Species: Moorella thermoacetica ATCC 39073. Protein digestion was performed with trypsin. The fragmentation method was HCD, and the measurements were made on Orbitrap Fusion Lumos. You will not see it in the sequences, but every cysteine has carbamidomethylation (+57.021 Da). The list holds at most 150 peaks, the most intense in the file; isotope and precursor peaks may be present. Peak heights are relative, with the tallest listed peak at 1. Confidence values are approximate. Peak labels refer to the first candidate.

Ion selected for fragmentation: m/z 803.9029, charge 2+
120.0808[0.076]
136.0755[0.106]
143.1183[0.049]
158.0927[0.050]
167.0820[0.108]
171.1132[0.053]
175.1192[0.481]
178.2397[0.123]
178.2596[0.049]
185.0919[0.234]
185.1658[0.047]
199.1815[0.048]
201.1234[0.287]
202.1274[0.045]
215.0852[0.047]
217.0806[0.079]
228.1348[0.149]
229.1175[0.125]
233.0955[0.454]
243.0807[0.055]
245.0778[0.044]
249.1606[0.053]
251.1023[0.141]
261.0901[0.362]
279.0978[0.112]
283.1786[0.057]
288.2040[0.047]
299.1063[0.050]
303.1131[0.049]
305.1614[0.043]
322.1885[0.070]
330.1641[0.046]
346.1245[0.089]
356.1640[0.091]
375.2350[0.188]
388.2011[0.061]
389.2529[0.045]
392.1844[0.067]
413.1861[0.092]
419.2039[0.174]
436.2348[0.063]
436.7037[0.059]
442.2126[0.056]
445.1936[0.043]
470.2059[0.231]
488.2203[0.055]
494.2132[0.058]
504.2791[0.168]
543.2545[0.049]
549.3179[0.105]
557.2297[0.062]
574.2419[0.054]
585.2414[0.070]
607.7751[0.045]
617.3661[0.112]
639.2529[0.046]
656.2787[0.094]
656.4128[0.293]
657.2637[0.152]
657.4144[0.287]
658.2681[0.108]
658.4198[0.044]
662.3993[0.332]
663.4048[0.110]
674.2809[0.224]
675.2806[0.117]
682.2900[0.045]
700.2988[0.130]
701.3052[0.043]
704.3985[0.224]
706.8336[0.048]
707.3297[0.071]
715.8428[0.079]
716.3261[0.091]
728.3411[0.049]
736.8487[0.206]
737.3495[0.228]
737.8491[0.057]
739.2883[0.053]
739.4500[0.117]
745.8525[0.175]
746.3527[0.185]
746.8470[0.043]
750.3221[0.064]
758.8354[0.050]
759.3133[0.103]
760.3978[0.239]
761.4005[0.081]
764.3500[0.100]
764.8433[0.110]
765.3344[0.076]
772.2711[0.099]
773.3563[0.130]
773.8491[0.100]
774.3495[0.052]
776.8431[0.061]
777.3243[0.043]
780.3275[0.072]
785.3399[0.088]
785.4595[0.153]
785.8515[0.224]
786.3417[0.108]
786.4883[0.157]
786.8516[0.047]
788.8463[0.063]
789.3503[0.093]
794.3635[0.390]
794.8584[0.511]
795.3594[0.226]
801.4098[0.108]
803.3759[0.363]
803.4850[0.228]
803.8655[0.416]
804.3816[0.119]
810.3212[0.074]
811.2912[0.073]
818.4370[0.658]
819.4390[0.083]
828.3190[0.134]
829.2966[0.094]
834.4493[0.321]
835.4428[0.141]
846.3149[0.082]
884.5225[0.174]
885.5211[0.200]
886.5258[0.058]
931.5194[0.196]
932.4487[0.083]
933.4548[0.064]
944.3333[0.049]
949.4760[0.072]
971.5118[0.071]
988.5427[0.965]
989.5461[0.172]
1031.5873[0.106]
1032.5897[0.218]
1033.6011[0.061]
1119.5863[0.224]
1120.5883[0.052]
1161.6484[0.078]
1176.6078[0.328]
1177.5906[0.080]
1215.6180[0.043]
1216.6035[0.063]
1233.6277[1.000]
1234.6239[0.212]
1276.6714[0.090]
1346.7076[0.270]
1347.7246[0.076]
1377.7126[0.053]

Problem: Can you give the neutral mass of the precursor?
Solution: It comes to 1605.791 Da, via (m/z − 1.00728) × 2.

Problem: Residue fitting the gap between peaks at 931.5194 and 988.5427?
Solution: The spacing comes out at 57.0233. That corresponds to glycine (G), residue mass 57.0215.

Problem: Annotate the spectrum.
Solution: y1 (175.1192), y2 (288.2040), y3 (375.2350), y4 (504.2791), y5 (617.3661), y6 (704.3985), y7 (818.4370), y8 (931.5194), y9 (988.5427), y10 (1119.5863), y11 (1176.6078), y12 (1233.6277), y13 (1346.7076), b2 (261.0901), b5 (488.2203), y1-NH3 (158.0927), y7-NH3 (801.4098), y9-NH3 (971.5118), y12-H2O (1215.6180), y12-NH3 (1216.6035), b2-H2O (243.0807), b3-H2O (356.1640), b4-H2O (413.1861), b5-H2O (470.2059), a2 (233.0955), LGG internal (228.1348), GGMG internal (303.1131), y7 iso1 (819.4390), y9 iso1 (989.5461), y10 iso1 (1120.5883), y12 iso1 (1234.6239)

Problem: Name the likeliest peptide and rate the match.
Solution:
1. EMLGGMGINSIESLR: 99%
Probably mixed in: DITDEFVEPAVITR (2+), giving b2 (229.1175), b3 (330.1641), y3 (389.2529), b4 (445.1936), y6 (656.4128), y8 (884.5225), y9 (1031.5873)